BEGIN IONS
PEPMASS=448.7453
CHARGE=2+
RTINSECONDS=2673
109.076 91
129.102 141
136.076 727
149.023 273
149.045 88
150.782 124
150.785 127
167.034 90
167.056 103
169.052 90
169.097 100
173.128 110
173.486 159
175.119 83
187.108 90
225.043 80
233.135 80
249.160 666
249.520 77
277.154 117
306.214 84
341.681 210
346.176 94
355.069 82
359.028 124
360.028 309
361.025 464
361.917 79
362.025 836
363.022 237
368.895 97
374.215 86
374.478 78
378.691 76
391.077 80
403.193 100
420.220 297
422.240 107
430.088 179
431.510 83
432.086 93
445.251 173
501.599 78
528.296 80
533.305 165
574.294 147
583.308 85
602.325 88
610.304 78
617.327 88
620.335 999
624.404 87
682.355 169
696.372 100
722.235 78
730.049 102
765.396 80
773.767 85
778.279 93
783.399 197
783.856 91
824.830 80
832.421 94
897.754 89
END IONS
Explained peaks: {"y_6": 620.335, "immonium Y": 136.076, "a_2": 249.160, "y_4": 420.220, "y_7": 783.399, "y_5": 533.305, "b_2": 277.154, "y_4-NH3": 403.193, "b_3-H2O": 346.176, "y_6-H2O": 602.325, "b_6-H2O": 617.327, "y_1": 175.119, "y_7-H2O": 765.396}
Putative peptide: LYSIASSR (high, 99%)
Precursor error: -0.3 ppm; Bond coverage: 5 of 7; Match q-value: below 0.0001; Residues the ladder does not order: A5-S7

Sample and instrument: The sample comes from Chlamydomonas reinhardtii. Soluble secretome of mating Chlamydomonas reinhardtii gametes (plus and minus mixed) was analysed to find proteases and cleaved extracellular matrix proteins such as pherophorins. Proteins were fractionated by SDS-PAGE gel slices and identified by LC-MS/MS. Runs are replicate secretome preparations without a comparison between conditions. Conditions of this sample: material: soluble secretome of mating gametes; extract: SDS-PAGE gel slice, tryptic digest. The enzyme used for digestion was trypsin. Run on Orbitrap Fusion.